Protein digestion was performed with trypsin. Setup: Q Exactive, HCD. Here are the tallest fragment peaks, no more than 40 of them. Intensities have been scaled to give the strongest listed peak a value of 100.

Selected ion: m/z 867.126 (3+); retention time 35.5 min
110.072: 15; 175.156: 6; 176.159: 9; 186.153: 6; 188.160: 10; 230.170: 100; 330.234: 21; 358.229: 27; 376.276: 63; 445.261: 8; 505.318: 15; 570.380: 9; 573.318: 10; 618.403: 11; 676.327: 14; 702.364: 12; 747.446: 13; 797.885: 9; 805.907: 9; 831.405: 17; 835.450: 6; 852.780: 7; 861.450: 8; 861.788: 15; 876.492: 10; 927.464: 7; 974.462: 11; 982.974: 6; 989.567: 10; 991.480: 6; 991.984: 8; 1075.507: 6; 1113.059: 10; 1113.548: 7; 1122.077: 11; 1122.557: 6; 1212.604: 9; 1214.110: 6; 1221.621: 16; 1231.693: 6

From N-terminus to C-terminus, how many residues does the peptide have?
A total of 17 residues.

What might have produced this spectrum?
[TMT6plex]-QSQEEE[Methyl]THRLEIEELEK[TMT6plex] [85%]

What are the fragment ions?
* 376.276 = y1 +K[TMT6plex]
* 505.318 = y2 +E
* 618.403 = y3 +L
* 747.446 = y4 +E
* 876.492 = y5 +E
* 989.567 = y6 +I
* 1231.693 = y8 +LE
* 358.229 = b1 +[TMT6plex]-Q
* 445.261 = b2 +S
* 573.318 = b3 +Q
* 702.364 = b4 +E
* 831.405 = b5 +E
* 974.462 = b6 +E[Methyl]
* 1075.507 = b7 +T
* 805.907 = b11++
* 991.480 = b14++ +IEE
* 1113.059 = y16-NH3++
* 676.327 = b9-NH3++
* 982.974 = b14-NH3++
* 330.234 = a1
* 861.450 = parent-NH3+++
* 110.072 = imm H
* 230.170 = intact tag
* 861.788 = parent-NH3+++ M+1
* 991.984 = b14++ M+1

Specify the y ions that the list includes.
y1, y2, y3, y4, y5, y6 and y8.

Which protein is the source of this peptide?
Titin (Ttn, A2ASS6), residues 9503 to 9519.